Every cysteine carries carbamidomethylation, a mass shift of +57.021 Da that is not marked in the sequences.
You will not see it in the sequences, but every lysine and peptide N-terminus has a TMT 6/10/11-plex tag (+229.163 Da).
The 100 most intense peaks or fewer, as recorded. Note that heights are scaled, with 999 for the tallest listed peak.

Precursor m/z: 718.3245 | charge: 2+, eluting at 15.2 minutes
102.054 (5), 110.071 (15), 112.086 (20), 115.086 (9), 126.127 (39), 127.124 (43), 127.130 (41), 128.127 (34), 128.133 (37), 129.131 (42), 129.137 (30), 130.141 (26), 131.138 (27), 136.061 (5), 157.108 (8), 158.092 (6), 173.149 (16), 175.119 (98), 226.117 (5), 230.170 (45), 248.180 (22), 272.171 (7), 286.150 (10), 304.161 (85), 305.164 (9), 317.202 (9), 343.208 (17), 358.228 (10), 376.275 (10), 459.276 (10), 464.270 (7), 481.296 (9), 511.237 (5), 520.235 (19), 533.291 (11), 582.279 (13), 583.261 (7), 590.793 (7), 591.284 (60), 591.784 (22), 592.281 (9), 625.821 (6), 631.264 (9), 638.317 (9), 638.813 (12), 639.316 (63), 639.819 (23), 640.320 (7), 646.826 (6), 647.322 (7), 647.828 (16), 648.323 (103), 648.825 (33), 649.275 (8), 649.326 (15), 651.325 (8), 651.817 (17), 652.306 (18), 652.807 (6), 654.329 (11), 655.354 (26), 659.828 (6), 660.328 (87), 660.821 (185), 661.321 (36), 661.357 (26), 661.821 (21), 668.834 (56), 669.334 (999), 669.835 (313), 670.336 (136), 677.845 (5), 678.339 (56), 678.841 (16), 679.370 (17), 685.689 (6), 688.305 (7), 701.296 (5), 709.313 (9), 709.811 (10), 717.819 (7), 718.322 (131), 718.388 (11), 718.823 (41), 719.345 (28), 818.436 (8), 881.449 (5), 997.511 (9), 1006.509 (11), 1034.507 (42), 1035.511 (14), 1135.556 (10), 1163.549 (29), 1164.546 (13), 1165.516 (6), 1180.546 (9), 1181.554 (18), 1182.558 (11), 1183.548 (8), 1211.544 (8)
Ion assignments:
  175.119 y1+
  304.161 y2+
  520.235 y4+
  649.275 y5+
  631.264 b3+
  157.108 y1-H2O+
  158.092 y1-NH3+
  286.150 y2-H2O+
  511.237 y8-H2O++
  533.291 b3-H3PO4+
  818.436 b5-H3PO4+
  1034.507 b7-H3PO4+
  1163.549 b8-H3PO4+
  582.279 b8-H3PO4++
  669.334 precursor-H3PO4++
  709.313 precursor-H2O++
  709.811 precursor-NH3++
  718.322 precursor++
  102.054 immonium E
  112.086 immonium R-NH3
  230.170 intact tag
  126.127 reporter
  127.124 reporter
  127.130 reporter
  128.127 reporter
  128.133 reporter
  129.131 reporter
  129.137 reporter
  130.141 reporter
  131.138 reporter
  305.164 y2+ isotope
  669.835 precursor-H3PO4++ isotope
  670.336 precursor-H3PO4++ 2nd isotope
  718.823 precursor++ isotope
  1035.511 b7-H3PO4+ isotope
  1164.546 b8-H3PO4+ isotope
Peptide call: S[Phospho]FSRESEER
P(correct): 0.55
Other possibilities: SFS[Phospho]RESEER (confidence 0.45)
Source protein: Eukaryotic translation initiation factor 4 gamma 1a isoform X1 (eif4g1a, A0A8M3B020) | Taxon: Danio rerio | Precursor neutral mass: 1434.634 Da

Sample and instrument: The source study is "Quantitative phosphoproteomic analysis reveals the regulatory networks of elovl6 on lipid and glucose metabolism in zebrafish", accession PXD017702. The material is from Danio rerio. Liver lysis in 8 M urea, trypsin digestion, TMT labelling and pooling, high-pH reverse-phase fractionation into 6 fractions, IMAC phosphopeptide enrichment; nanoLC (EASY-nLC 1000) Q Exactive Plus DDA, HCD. Recorded for this sample: material: liver; extract: IMAC phosphopeptide enrichment; tmt mix: wild type and elovl6 knockout livers. Digestion enzyme: trypsin. Instrument: Q Exactive Plus (fragmentation by HCD).